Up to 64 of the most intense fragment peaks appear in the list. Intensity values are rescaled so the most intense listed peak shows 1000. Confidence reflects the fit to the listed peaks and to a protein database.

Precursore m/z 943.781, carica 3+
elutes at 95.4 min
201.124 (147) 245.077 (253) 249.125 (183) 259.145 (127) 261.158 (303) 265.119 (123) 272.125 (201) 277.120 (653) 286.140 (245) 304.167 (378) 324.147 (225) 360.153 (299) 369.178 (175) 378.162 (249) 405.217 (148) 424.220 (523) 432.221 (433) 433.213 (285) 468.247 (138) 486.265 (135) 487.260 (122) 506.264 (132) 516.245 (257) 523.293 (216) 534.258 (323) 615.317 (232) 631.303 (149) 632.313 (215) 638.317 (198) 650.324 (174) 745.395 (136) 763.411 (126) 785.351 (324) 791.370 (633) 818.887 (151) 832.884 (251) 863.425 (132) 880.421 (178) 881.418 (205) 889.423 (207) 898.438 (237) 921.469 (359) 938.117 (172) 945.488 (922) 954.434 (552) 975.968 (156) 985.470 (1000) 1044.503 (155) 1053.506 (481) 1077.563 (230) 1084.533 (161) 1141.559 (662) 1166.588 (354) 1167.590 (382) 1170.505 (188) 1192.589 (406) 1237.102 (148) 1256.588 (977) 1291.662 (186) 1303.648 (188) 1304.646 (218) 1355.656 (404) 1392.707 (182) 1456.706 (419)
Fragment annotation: 432.221 is y4, 791.370 is y7, 954.434 is y8, 1053.506 is y9, 1166.588 is y10, 1303.648 is y11, 245.077 is b2, 880.421 is b8, 938.117 is p-NH3(3+), 1167.590 is y10 M+1, 1304.646 is y11 M+1
Best match: EDIGTNLHHWHWHLVYPFDAADR 0.90
Molecular formula: C131H177N37O35
Share of listed intensity explained: 21%

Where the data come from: The sample was taken from Bombyx mori. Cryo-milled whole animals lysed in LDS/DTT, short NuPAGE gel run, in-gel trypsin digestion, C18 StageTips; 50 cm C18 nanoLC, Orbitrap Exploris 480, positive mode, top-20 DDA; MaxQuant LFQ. Experimental condition: material: whole animal; time: pupa, day 3 post-pupation; stage: pupa. Proteins were subjected to digestion with trypsin. The spectra come from Orbitrap Exploris 480, and fragmentation was by HCD.